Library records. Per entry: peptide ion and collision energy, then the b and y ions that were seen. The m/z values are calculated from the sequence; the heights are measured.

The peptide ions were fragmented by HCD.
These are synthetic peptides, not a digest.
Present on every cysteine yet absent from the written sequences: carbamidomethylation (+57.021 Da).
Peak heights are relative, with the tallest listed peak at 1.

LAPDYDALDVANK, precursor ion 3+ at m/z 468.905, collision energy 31
147.113(1.000) y1, 185.128(0.328) b2, 261.156(0.278) y2,
273.648(0.033) y5^2, 282.181(0.087) b3, 330.190(0.065) y6^2,
332.193(0.392) y3, 397.208(0.077) b4, 423.222(0.022) y8^2,
431.261(0.299) y4, 546.288(0.661) y5, 560.271(0.091) b5,
610.793(0.170) y11^2, 659.372(0.260) y6, 675.298(0.135) b6,
730.409(0.028) y7, 746.336(0.236) b7, 845.436(0.008) y8,
974.447(0.004) b9, 1008.500(0.101) y9, 1123.527(0.014) y10

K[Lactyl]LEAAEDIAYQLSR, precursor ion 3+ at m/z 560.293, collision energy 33
175.119(0.154) y1, 252.150(0.011) y4^2, 262.151(0.180) y2,
293.166(0.009) b5^2, 314.207(0.168) b2, 333.682(0.040) y5^2,
357.687(0.025) b6^2, 375.235(0.345) y3, 415.201(0.025) b7^2,
443.250(0.235) b3, 471.743(0.012) b8^2, 503.294(0.527) y4,
514.287(0.222) b4, 585.324(0.229) b5, 666.357(1.000) y5,
714.367(0.121) b6, 737.394(0.977) y6, 829.394(0.714) b7,
850.478(0.074) y7, 942.478(0.051) b8, 965.505(0.053) y8,
1013.515(0.040) b9, 1094.548(0.011) y9

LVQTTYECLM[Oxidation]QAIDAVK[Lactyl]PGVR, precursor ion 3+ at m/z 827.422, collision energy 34
175.119(0.639) y1, 213.160(0.248) b2, 341.218(0.220) b3,
428.262(0.939) y4, 628.378(0.419) y5, 727.446(0.246) y6,
798.483(0.352) y7, 913.510(1.000) y8, 1020.000(0.334) y17^2,
1026.594(0.587) y9, 1097.631(0.223) y10

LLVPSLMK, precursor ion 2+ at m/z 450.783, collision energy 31
147.113(0.089) y1, 227.175(0.818) b2, 239.638(0.004) y4^2,
278.153(0.112) y2, 288.165(0.074) y5^2, 326.244(0.040) b3,
337.699(0.028) y6^2, 391.237(0.078) y3, 478.269(0.116) y4,
510.329(0.017) b5, 575.322(1.000) y5, 674.391(0.720) y6,
754.453(0.010) b7, 787.475(0.154) y7

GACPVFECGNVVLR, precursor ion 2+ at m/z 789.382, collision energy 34
129.066(0.129) b2, 175.119(0.600) y1, 288.203(0.149) y2,
289.096(0.338) b3, 386.149(0.041) b4, 387.271(0.128) y3,
645.337(0.065) y11^2, 657.404(0.089) y6, 725.352(0.092) y12^2,
817.435(0.395) y7, 946.477(0.505) y8, 1093.546(0.992) y9,
1192.614(0.217) y10, 1289.667(1.000) y11

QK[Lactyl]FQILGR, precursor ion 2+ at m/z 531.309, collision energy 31
175.119(1.000) y1, 232.140(0.315) y2, 293.687(0.009) y5^2,
329.182(0.316) b2, 345.224(0.617) y3, 367.221(0.025) y6^2,
444.253(0.049) b7^2, 458.309(0.229) y4, 476.250(0.233) b3,
586.367(0.354) y5, 604.309(0.064) b4, 717.393(0.033) b5,
733.436(0.999) y6, 887.499(0.005) b7, 933.552(0.055) y7

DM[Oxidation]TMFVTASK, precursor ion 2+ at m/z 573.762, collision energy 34
147.113(1.000) y1, 234.145(0.697) y2, 263.070(0.373) b2,
305.182(0.163) y3, 406.230(0.617) y4, 505.298(0.222) y5,
652.366(0.604) y6, 783.407(0.355) y7, 884.455(0.639) y8

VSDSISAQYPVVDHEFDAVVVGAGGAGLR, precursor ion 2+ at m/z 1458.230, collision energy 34
175.119(0.261) y1, 187.108(0.070) b2, 302.135(0.091) b3,
389.167(0.161) b4, 473.283(0.087) y5, 502.251(0.076) b5,
530.305(0.232) y6, 601.342(0.084) y7, 658.363(0.556) y8,
660.320(0.115) b7, 757.432(0.469) y9, 788.378(0.091) b8,
856.500(0.392) y10, 951.442(0.117) b9, 955.568(0.220) y11,
983.013(0.301) y20^2, 1026.605(1.000) y12, 1064.545(0.118) y21^2,
1141.632(0.198) y13, 1288.701(0.505) y14, 1307.667(0.112) y26^2,
1417.743(0.304) y15, 1554.802(0.650) y16, 1669.829(0.273) y17,
1768.898(0.134) y18, 1867.966(0.111) y19, 1965.019(0.448) y20

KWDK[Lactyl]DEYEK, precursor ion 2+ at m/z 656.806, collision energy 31
147.113(1.000) y1, 276.155(0.341) y2, 315.182(0.147) b2,
430.208(0.091) b3, 437.701(0.027) b6^2, 439.219(0.436) y3,
568.261(0.262) y4, 583.754(0.023) b8^2, 630.325(0.084) b4,
683.288(0.176) y5, 745.352(0.205) b5, 874.394(0.107) b6,
883.404(0.188) y6, 998.431(0.348) y7, 1166.500(0.052) b8,
1184.511(0.542) y8

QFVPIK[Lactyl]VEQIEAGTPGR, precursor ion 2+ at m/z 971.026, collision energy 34
175.119(0.259) y1, 276.134(0.320) b2, 329.193(0.170) y3,
375.203(0.275) b3, 430.241(0.023) y4, 487.262(0.096) y5,
558.299(0.183) y6, 687.342(0.165) y7, 783.928(0.028) y14^2,
785.456(0.037) b6, 800.426(0.082) y8, 928.485(0.104) y9,
1057.527(0.341) y10, 1156.596(0.400) y11, 1356.712(0.277) y12,
1469.796(0.073) y13, 1566.849(1.000) y14, 1665.917(0.074) y15